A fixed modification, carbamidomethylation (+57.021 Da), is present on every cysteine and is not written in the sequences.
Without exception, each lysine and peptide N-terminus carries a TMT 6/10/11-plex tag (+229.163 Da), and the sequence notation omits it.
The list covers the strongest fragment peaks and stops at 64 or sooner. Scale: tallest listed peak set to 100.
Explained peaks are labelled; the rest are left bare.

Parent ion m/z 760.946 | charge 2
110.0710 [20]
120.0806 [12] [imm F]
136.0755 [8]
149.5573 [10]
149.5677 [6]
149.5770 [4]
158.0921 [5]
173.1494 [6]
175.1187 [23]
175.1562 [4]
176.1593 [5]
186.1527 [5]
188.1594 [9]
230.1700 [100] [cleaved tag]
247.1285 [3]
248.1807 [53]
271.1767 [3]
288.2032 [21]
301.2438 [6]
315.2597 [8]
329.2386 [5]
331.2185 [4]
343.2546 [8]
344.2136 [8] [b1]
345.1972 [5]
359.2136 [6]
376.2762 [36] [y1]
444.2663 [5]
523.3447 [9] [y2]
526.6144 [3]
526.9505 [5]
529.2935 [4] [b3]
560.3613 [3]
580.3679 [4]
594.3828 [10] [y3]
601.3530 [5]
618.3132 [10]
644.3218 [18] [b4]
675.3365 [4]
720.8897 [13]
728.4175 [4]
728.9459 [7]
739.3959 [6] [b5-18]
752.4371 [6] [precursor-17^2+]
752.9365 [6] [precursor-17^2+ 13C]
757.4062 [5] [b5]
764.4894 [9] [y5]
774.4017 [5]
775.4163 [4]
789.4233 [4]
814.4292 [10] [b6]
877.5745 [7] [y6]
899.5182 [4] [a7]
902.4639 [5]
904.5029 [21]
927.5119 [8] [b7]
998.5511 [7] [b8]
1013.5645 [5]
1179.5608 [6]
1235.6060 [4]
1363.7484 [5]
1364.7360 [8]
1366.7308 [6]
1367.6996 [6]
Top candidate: NGQDLGIAFK [99%]
Modified residues: only the fixed ones
Chemical formula: C63[13C]8H115N15[15N]2O19
Theoretical neutral mass: 1519.8764 Da
Cleavages seen: 8 of 9
Residues the ladder does not order: G2-Q3
Probably co-isolated: ICDGVQFGAGIR (2+, m/z 761.41): y1 175.1187, y2 288.2032, b3 618.3132, b4 675.3365, b5 774.4017, b6 902.4639, y9 904.5029, y11 1179.5608

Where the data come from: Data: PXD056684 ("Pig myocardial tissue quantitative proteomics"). This one is from Sus scrofa domesticus. Myocardial proteins were digested with trypsin on 30K filters and labelled with TMT10plex. Peptides were separated on a 50 cm C18 nano-column with a 300 min gradient and analysed on an Orbitrap Fusion by DDA with HCD fragmentation. Recorded for this sample: strain: Large White; material: myocardial tissue. enzyme=trypsin. MS instrument: Orbitrap Fusion | fragmentation: HCD.